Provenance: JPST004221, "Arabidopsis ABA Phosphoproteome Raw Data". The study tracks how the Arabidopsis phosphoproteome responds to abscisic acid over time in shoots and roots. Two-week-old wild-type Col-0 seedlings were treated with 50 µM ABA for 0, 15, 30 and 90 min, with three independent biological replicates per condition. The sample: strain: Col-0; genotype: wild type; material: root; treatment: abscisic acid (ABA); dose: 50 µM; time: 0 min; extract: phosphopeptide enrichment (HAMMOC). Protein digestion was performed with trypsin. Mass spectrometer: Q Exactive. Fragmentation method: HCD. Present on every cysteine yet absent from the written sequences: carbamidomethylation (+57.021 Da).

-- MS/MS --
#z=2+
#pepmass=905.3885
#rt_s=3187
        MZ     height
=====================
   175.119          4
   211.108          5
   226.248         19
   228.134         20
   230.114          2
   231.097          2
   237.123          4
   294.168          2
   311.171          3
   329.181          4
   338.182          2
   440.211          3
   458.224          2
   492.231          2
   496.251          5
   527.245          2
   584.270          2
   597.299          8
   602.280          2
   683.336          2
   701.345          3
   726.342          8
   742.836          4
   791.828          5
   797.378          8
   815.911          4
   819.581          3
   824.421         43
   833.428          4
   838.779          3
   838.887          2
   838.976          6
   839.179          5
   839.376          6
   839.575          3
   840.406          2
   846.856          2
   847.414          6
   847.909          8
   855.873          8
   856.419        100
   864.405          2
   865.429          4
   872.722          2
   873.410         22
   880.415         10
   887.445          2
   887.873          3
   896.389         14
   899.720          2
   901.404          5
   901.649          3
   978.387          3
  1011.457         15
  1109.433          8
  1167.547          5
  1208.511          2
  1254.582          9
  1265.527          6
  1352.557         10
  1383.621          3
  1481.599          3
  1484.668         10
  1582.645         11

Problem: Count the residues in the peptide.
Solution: Peptide length = 16 residues.

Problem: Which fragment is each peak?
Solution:
- y1, 175.119
- b2-NH3, 211.108
- b2, 228.134
- int(QT), 230.114
- int(TE), 231.097
- b3-H2O, 311.171
- b3, 329.181
- y2, 338.182
- b4-H2O, 440.211
- b4, 458.224
- y4, 496.251
- b5-H2O, 527.245
- b6-H2O, 584.270
- y5, 597.299
- b6, 602.280
- b7-H2O, 683.336
- b7, 701.345
- y6, 726.342
- y14-H3PO4^2+, 742.836
- y14^2+, 791.828
- y7, 797.378
- y15-H2O^2+, 846.856
- y8-H3PO4, 880.415
- prec-H2O^2+, 896.389
- y8, 978.387
- y9-H3PO4, 1011.457
- y9, 1109.433
- y11-H3PO4, 1167.547
- y10, 1208.511
- y12-H3PO4, 1254.582
- y11, 1265.527
- y12, 1352.557
- y13-H3PO4, 1383.621
- y13, 1481.599
- y14-H3PO4, 1484.668
- y14, 1582.645

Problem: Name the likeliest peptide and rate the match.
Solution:
* VQTESGVMT(+79.97)AETGTYR (prob. 0.99)

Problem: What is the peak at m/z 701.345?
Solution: mz=701.345; ion=b7; description=the first 7 residues (VQTESGV), charge 1+